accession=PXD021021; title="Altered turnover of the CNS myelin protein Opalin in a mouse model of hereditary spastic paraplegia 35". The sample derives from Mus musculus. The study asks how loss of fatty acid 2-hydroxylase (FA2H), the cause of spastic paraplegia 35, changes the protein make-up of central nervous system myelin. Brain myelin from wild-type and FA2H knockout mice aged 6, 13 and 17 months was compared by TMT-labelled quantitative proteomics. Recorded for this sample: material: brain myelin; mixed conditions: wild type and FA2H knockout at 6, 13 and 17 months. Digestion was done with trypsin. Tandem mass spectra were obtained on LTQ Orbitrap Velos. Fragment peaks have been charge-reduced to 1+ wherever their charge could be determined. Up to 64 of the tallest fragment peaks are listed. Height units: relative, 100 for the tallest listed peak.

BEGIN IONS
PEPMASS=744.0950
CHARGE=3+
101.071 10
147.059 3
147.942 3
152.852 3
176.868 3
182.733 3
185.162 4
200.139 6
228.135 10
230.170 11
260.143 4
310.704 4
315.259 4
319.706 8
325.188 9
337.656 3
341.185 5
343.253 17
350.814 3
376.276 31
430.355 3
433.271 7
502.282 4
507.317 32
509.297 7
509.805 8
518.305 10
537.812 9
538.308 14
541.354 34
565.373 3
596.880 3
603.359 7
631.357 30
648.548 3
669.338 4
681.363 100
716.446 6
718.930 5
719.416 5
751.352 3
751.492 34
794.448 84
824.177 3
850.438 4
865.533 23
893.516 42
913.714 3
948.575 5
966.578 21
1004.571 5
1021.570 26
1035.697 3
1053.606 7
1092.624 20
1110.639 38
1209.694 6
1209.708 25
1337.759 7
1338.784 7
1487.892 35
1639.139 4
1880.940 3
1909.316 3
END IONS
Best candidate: (tmt)-IPTPLNTSGVQVIC(pam)MK(tmt) (0.99)
Molecular formula: C93[13C]8H174N22[15N]2O27S2 | Calculated monoisotopic mass: 2229.2631 Da | Mass error: +0.0 ppm | Explained intensity: 71% | Bonds covered: 13 of 15 | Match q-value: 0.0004 | Protein: AP-2 complex subunit mu (Ap2m1, P84091) | Residues: 324-339 | Species: Mus musculus | Order not fixed by the main ion series: P2-T3, P4-L5
Labelled peaks: 101.071: Q immonium, 200.139: internal-LN-CO, 228.135: internal-LN, 230.170: intact tag, 315.259: a1, 325.188: internal-PLN, 341.185: y3++, 343.253: b1, 376.276: y1, 507.317: y2, 541.354: b3, 681.363: y3, 751.492: b5, 794.448: y4, 865.533: b6, 893.516: y5, 948.575: b7-H2O, 966.578: b7, 1021.570: y6, 1053.606: b8, 1092.624: b9-H2O, 1110.639: b9, 1209.708: b10, 1337.759: b11